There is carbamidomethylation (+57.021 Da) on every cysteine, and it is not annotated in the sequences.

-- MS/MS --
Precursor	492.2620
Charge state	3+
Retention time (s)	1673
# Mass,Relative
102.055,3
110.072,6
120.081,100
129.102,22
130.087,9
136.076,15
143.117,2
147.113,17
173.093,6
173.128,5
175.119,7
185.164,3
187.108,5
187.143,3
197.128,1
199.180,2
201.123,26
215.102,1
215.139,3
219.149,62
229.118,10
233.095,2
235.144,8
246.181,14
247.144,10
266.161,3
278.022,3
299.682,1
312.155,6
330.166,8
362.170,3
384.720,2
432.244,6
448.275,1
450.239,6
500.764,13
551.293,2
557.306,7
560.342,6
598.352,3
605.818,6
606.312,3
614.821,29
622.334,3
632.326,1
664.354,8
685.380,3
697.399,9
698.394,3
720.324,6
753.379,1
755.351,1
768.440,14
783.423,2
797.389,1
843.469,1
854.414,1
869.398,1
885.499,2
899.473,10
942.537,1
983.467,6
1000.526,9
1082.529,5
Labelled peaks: 102.055 = E immonium, 110.072 = H immonium, 120.081 = F immonium, 129.102 = y1-H2O, 130.087 = y1-NH3, 147.113 = y1, 187.108 = int. VD-CO, 187.143 = int. LT-CO, 197.128 = int. LT-H2O, 201.123 = int. DL-CO, 215.102 = int. VD, 215.139 = int. LT, 219.149 = a2, 229.118 = int. DL, 233.095 = int. TM, 246.181 = y2, 247.144 = b2, 266.161 = int. HK, 312.155 = int. DLT-H2O, 330.166 = int. DLT, 362.170 = b3, 384.720 = y7^2, 432.244 = y4, 450.239 = y8^2, 500.764 = y9^2, 557.306 = y10^2, 560.342 = y5, 605.818 = y11-H2O^2, 606.312 = y11-NH3^2, 614.821 = y11^2, 664.354 = y12^2, 697.399 = y6, 768.440 = y7, 899.473 = y8, 1000.526 = y9, 1082.529 = b10-H2O
Best match: FVDLTMAHKGEVK, 99%
Calculated mass: 1473.7650 Da | Matched intensity: 83% | Bonds covered: 11 of 12

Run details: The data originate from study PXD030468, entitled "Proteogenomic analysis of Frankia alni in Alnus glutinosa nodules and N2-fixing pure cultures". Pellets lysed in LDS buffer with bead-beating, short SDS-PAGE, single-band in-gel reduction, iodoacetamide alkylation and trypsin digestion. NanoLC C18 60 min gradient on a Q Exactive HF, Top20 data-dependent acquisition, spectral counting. Cleaved with trypsin. Instrument: Q Exactive HF.